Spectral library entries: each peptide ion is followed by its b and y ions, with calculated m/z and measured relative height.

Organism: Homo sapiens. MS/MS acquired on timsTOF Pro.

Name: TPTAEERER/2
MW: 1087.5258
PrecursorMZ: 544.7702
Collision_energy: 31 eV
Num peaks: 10
304.162 45 y2
371.193 17 b4
460.263 85 y3
589.305 66 y4
629.278 38 b6
718.348 55 y5
785.379 34 b7
789.385 100 y6
890.433 94 y7
914.421 20 b8

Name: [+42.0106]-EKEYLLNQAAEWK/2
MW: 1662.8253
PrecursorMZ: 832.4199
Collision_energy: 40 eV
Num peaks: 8
429.198 84 b3
462.235 100 y3
592.261 96 b4
604.309 88 y5
705.345 16 b5
732.367 78 y6
818.429 85 b6
1072.579 34 y9

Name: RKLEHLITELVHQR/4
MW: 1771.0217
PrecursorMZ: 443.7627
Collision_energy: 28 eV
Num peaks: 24
220.622 18 y3++
270.156 19 y4++
285.203 14 b2
303.178 27 y2
332.698 86 b5++
389.240 66 b6++
398.287 7 b3
440.236 100 y3
441.743 28 y7++
445.782 19 b7++
496.306 12 b8++
527.330 18 b4
539.305 32 y4
560.827 27 b9++
617.369 4 b10++
623.357 21 y10++
652.389 25 y5
664.389 35 b5
777.473 18 b6
781.432 23 y6
882.479 21 y7
890.557 4 b7
995.563 14 y8
1120.647 8 b9

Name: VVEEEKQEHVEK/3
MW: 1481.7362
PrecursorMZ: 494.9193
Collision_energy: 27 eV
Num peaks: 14
276.155 41 y2
375.224 25 y3
449.243 18 y7++
512.283 44 y4
513.764 30 y8++
554.767 16 b9++
578.286 39 y9++
641.325 63 y5
642.807 28 y10++
692.341 100 y11++
769.384 65 y6
897.479 56 y7
1026.521 34 y8
1108.527 8 b9

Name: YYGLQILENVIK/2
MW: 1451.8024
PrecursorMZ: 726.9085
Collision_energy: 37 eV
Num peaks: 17
260.197 18 y2
327.134 77 b2
359.265 27 y3
384.155 100 b3
473.308 77 y4
497.239 17 b4
602.351 33 y5
625.298 24 b5
715.435 69 y6
738.382 15 b6
828.519 36 y7
851.466 11 b7
956.578 26 y8
1069.662 22 y9
1094.552 6 b9
1126.683 31 y10
1289.746 9 y11

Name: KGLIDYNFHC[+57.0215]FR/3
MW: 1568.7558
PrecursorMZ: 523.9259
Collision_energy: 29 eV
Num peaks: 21
299.208 30 b3
310.142 91 y4++
322.187 37 y2
383.676 49 y5++
412.292 11 b4
440.698 40 y6++
482.218 94 y3
522.229 48 y7++
527.319 66 b5
579.743 27 y8++
619.277 88 y4
636.285 85 y9++
690.382 50 b6
692.827 45 y10++
721.338 10 y11++
766.345 100 y5
804.425 24 b7
880.388 54 y6
1043.452 34 y7
1158.479 21 y8
1271.563 23 y9

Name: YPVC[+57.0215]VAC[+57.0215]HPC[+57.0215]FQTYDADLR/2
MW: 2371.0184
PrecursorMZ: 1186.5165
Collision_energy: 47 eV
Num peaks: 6
288.203 100 y2
474.267 41 y4
690.328 51 b6
850.359 48 b7
853.405 29 y7
987.418 23 b8

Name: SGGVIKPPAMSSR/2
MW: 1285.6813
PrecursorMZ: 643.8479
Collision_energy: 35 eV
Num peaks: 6
301.151 14 b4
414.235 16 b5
648.313 26 y6
745.366 100 y7
873.461 7 y8
986.545 32 y9